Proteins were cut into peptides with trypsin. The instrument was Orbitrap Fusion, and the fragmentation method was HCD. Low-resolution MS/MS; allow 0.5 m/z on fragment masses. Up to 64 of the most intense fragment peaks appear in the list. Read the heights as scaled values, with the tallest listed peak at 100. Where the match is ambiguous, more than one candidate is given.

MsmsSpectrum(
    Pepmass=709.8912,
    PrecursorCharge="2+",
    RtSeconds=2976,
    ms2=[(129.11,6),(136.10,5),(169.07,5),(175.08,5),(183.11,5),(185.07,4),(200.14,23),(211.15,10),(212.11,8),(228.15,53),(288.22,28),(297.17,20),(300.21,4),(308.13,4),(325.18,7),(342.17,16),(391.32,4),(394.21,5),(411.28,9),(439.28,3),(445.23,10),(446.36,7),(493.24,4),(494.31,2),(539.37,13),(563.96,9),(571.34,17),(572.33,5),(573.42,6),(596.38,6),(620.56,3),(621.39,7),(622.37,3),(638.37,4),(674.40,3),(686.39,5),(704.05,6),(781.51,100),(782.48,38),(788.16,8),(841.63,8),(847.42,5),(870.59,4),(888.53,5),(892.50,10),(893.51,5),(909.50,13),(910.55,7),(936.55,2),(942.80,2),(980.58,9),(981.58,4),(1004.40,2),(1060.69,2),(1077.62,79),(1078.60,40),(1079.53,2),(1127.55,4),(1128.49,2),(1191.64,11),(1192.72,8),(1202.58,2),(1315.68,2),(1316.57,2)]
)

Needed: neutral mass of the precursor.
Result 1417.768 Da; calc: (m/z − 1.00728) × 2.

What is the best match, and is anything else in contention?
NLNPAQPLPADLR (confidence 0.99)

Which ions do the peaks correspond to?
175.08 = y1, 200.14 = a2, 211.15 = b2-NH3, 228.15 = b2, 288.22 = y2, 325.18 = b3-NH3, 342.17 = b3, 391.32 = y7++, 411.28 = a4, 439.28 = b4, 493.24 = b5-NH3, 539.37 = y10++, 571.34 = y5, 572.33 = y5 13C, 596.38 = y11++, 621.39 = b6-NH3, 622.37 = b6-NH3 13C, 638.37 = b6, 781.51 = y7, 782.48 = y7 13C, 892.50 = y8-NH3, 893.51 = y8-NH3 13C, 909.50 = y8, 910.55 = y8 13C, 980.58 = y9, 981.58 = y9 13C, 1060.69 = y10-NH3, 1077.62 = y10, 1078.60 = y10 13C, 1191.64 = y11, 1192.72 = y11 13C

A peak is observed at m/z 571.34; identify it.
m/z: 571.34 | Ion: y5 | Description: the last 5 residues (PADLR), charge 1+

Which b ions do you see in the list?
b2, b3, b4 and b6.